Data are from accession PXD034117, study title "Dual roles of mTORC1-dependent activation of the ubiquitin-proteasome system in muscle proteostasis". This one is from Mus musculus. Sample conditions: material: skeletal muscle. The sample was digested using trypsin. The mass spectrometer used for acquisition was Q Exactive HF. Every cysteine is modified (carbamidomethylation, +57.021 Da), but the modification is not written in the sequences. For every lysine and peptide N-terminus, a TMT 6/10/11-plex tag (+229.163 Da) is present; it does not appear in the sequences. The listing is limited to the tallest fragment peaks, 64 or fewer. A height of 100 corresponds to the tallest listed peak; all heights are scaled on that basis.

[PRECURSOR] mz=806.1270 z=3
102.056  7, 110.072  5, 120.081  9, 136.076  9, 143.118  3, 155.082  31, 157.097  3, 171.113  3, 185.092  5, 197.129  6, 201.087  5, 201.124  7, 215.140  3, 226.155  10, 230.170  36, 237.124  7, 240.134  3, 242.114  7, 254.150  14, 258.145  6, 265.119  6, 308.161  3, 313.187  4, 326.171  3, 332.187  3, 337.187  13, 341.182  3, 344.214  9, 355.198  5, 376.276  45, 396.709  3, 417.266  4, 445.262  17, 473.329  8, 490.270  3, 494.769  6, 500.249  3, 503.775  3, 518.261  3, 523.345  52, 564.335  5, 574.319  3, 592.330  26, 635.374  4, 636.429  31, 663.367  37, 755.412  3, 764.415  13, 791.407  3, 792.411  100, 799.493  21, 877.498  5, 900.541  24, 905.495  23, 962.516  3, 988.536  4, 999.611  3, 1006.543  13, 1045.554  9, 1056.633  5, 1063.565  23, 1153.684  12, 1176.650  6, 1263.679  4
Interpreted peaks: 102.056: imm(E); 120.081: imm(F); 136.076: imm(Y); 143.118: internal GL-CO; 155.082: internal PG; 157.097: internal GV; 171.113: internal GL; 185.092: internal SP; 197.129: internal IT-H2O; 201.087: internal AE; 201.124: internal LS; 215.140: internal IT; 230.170: cleaved tag; 237.124: internal TY-CO; 240.134: internal GLS-H2O; 242.114: internal SPG; 254.150: internal PGV; 258.145: internal GLS; 265.119: internal TY; 341.182: internal SPGV; 344.214: b1; 355.198: internal GLSP; 376.276: y1; 417.266: a2; 445.262: b2; 518.261: internal PGVTY; 523.345: y2; 564.335: a3; 574.319: b3-H2O; 592.330: b3; 635.374: a4; 636.429: y3; 663.367: b4; 764.415: a5; 792.411: b5; 799.493: y4; 877.498: y14^2; 900.541: y5; 905.495: b6; 988.536: b7-H2O; 999.611: y6; 1006.543: b7; 1045.554: b8-H2O; 1056.633: y7; 1063.565: b8; 1153.684: y8; 1176.650: b9; 1263.679: b10
Match: NTFAEITGLSPGVTYLFK
Confidence: 0.99
Alternatives: nothing close
Error: +5.6 ppm; Explained intensity: 90%; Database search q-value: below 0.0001; Source protein: Fibronectin (Fn1, P11276); Residues: 958-975; Taxon: Mus musculus; Observed mass: 2415.359 Da; Order taken from the database: none